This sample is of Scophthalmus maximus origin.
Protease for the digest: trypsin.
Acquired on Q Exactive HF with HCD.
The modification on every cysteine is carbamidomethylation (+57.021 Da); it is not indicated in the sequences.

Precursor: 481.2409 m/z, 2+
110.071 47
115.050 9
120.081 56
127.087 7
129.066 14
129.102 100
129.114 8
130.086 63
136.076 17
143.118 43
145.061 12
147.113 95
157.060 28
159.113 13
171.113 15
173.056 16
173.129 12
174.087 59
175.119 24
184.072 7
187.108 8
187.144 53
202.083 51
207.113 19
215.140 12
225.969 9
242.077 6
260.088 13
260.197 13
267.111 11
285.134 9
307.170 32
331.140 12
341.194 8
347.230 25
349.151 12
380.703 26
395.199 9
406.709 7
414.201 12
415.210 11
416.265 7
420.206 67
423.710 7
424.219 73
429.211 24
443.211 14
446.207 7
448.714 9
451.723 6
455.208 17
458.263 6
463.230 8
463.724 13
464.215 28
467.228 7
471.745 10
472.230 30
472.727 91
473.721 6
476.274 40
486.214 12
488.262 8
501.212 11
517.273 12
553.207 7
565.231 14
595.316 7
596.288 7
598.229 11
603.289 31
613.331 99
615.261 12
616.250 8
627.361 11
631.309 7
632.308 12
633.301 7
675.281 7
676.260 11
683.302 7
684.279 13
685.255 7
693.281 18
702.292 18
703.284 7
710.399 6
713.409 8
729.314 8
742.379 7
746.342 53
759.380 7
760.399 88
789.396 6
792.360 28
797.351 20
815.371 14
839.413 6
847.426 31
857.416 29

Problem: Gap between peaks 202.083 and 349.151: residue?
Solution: The two peaks differ by 147.068; this matches phenylalanine (F), residue mass 147.068.

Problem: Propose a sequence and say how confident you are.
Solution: NSFHESLK
Chance of being right: 99%

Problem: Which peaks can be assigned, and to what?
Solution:
* 110.071 = H immonium
* 120.081 = F immonium
* 129.102 = y1-H2O
* 130.086 = y1-NH3
* 147.113 = y1
* 174.087 = a2
* 184.072 = b2-H2O
* 202.083 = b2
* 260.197 = y2
* 267.111 = int HE
* 285.134 = int FH
* 307.170 = y5^2
* 331.140 = b3-H2O
* 347.230 = y3
* 349.151 = b3
* 380.703 = y6^2
* 415.210 = y7-H2O^2
* 424.219 = y7^2
* 458.263 = y4-H2O
* 467.228 = int HESL
* 472.230 = p-H2O^2
* 472.727 = p-NH3^2
* 476.274 = y4
* 486.214 = b4
* 501.212 = int SFHE
* 595.316 = y5-H2O
* 598.229 = b5-NH3
* 613.331 = y5
* 615.261 = b5
* 684.279 = b6-H2O
* 685.255 = b6-NH3
* 702.292 = b6
* 760.399 = y6
* 797.351 = b7-H2O
* 815.371 = b7
* 847.426 = y7

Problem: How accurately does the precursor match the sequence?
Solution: The calculated m/z equals 481.2405; accordingly, the error equals +0.8 ppm.